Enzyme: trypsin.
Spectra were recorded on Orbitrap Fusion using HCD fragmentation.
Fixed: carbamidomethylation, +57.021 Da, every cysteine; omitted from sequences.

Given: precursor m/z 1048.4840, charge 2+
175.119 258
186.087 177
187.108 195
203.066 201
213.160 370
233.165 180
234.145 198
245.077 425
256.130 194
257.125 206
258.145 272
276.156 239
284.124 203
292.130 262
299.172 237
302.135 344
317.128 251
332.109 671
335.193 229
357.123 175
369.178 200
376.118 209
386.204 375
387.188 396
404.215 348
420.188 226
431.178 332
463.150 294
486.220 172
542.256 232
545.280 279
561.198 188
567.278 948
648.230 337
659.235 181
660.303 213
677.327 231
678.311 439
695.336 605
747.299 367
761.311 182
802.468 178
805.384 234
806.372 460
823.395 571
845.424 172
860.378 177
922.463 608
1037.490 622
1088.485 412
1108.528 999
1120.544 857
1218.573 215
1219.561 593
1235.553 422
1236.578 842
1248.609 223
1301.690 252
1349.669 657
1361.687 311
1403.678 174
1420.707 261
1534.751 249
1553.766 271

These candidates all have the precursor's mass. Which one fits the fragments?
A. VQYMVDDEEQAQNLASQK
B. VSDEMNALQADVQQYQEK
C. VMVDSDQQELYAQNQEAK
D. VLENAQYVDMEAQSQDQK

VSDEMNALQADVQQYQEK, option B. Matched b and y ions by option: 0 for A, 17 for B, 0 for C and 1 for D.

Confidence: 0.99
Matched peaks: 276.16 y_2 +EK; 404.22 y_3 +Q; 567.28 y_4 +Y; 695.34 y_5 +Q; 823.40 y_6 +Q; 922.46 y_7 +V; 1037.49 y_8 +D; 1108.53 y_9 +A; 1236.58 y_10 +Q; 1349.67 y_11 +L; 1420.71 y_12 +A; 1534.75 y_13 +N; 187.11 b_2 +VS; 302.14 b_3 +D; 431.18 b_4 +E; 747.30 b_7 +MNA; 860.38 b_8 +L; 258.15 y_2-H2O; 386.20 y_3-H2O; 387.19 y_3-NH3; 677.33 y_5-H2O; 678.31 y_5-NH3; 805.38 y_6-H2O; 806.37 y_6-NH3; 1218.57 y_10-H2O; 1219.56 y_10-NH3; 1403.68 y_12-NH3; 284.12 b_3-H2O; 659.24 b_6-NH3; 186.09 int. NA; 245.08 int. DE; 257.13 int. QQ; 292.13 int. QY; 299.17 int. NAL; 317.13 int. MNA; 332.11 int. SDE; 376.12 int. DEM; 420.19 int. QQY; 463.15 int. SDEM
Likely interfering peptide: SDDRTGEVVEFPVTLDTSK [z=2] - 203.07 b_2; 234.15 y_2; 335.19 y_3; 761.31 b_7; 1088.49 b_10; 1235.55 b_11